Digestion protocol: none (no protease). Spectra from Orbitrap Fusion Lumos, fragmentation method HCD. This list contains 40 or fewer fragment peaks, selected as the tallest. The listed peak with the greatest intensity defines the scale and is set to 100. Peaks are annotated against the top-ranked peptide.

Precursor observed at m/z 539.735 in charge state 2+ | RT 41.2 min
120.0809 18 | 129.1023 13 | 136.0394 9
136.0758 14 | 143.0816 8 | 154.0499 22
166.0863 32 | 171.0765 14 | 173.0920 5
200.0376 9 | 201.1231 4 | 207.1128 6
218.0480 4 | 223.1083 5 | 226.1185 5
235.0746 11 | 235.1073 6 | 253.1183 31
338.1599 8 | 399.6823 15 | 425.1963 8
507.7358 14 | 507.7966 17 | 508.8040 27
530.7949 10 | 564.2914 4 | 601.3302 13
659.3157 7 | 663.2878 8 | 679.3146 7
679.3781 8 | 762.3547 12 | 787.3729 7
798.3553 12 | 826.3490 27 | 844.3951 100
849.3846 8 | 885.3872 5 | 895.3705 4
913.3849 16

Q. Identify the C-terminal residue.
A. F = phenylalanine.

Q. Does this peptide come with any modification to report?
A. Yes - oxidation on M2.

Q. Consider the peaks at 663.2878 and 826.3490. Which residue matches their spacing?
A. The observed gap, 163.0612, agrees with the residue mass of tyrosine (Y), 163.0633.

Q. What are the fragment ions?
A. {"y1 +F": 166.0863, "y2 +S": 253.1183, "y5 +RSY": 659.3157, "y6 +Q": 787.3729, "y7 +G": 844.3951, "b2 +SM(ox)": 235.0746, "b6": 663.2878, "b7 +Y": 826.3490, "b8 +S": 913.3849, "y2-H2O": 235.1073, "b2-CH4SO": 171.0765, "b7-CH4SO": 762.3547, "b8-CH4SO": 849.3846, "b8-H2O": 895.3705, "a7": 798.3553, "a8": 885.3872, "precursor-CH4SO++": 507.7358, "imm F": 120.0809, "imm Y": 136.0758}

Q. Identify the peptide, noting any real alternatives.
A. SM(ox)GQRSYSF
Est. probability: 99%